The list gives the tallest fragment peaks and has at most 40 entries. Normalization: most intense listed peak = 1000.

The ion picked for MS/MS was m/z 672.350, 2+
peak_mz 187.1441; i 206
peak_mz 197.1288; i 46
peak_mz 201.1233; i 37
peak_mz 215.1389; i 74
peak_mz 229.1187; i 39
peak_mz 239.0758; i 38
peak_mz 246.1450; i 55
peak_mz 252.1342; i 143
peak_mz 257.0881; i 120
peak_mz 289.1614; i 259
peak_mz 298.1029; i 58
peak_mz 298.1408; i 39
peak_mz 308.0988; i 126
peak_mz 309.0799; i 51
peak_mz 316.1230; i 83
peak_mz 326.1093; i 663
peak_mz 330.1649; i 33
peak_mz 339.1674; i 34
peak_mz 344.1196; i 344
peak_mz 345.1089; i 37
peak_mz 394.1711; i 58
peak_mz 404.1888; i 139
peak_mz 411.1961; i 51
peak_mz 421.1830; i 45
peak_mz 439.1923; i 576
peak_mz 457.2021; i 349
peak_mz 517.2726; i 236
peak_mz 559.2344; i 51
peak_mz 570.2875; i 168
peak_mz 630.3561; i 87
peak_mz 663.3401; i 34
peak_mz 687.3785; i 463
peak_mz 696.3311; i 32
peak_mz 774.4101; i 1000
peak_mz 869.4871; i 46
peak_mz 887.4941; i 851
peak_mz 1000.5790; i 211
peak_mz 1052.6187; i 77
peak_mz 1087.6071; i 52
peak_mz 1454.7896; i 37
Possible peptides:
- [Formyl]-NNSLLSGIIDGGR (0.90)
Mods: formylation on the N-terminus
Formula: C55H94N18O21
Explained intensity: 83%
Backbone bonds with an ion: 9 of 12
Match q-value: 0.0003
Peak identities:
peak_mz 187.1441; i 206; label unassigned
peak_mz 197.1288; i 46; label unassigned
peak_mz 201.1233; i 37; label int(SL)
peak_mz 215.1389; i 74; label unassigned
peak_mz 229.1187; i 39; label int(ID)
peak_mz 239.0758; i 38; label b2-18
peak_mz 246.1450; i 55; label unassigned
peak_mz 252.1342; i 143; label unassigned
peak_mz 257.0881; i 120; label b2
peak_mz 289.1614; i 259; label y3
peak_mz 298.1029; i 58; label unassigned
peak_mz 298.1408; i 39; label unassigned
peak_mz 308.0988; i 126; label unassigned
peak_mz 309.0799; i 51; label unassigned
peak_mz 316.1230; i 83; label a3
peak_mz 326.1093; i 663; label b3-18
peak_mz 330.1649; i 33; label unassigned
peak_mz 339.1674; i 34; label unassigned
peak_mz 344.1196; i 344; label b3
peak_mz 345.1089; i 37; label unassigned
peak_mz 394.1711; i 58; label unassigned
peak_mz 404.1888; i 139; label y4
peak_mz 411.1961; i 51; label unassigned
peak_mz 421.1830; i 45; label unassigned
peak_mz 439.1923; i 576; label b4-18
peak_mz 457.2021; i 349; label b4
peak_mz 517.2726; i 236; label y5
peak_mz 559.2344; i 51; label unassigned
peak_mz 570.2875; i 168; label b5
peak_mz 630.3561; i 87; label y6
peak_mz 663.3401; i 34; label p-18^2
peak_mz 687.3785; i 463; label y7
peak_mz 696.3311; i 32; label b7-18
peak_mz 774.4101; i 1000; label y8
peak_mz 869.4871; i 46; label y9-18
peak_mz 887.4941; i 851; label y9
peak_mz 1000.5790; i 211; label y10
peak_mz 1052.6187; i 77; label unassigned
peak_mz 1087.6071; i 52; label y11
peak_mz 1454.7896; i 37; label unassigned

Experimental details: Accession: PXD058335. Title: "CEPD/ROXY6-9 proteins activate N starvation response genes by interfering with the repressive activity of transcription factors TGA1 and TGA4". Sample from Arabidopsis thaliana. The sample: strain: Col-0; material: root; treatment: biotin 150 µM, 1 h; extract: streptavidin pull-down of biotinylated proteins. Proteolytic enzyme: trypsin. The measurements were made on Q Exactive HF. The peak lists were processed by MaxQuant, which moves fragments of known charge to their 1+ m/z.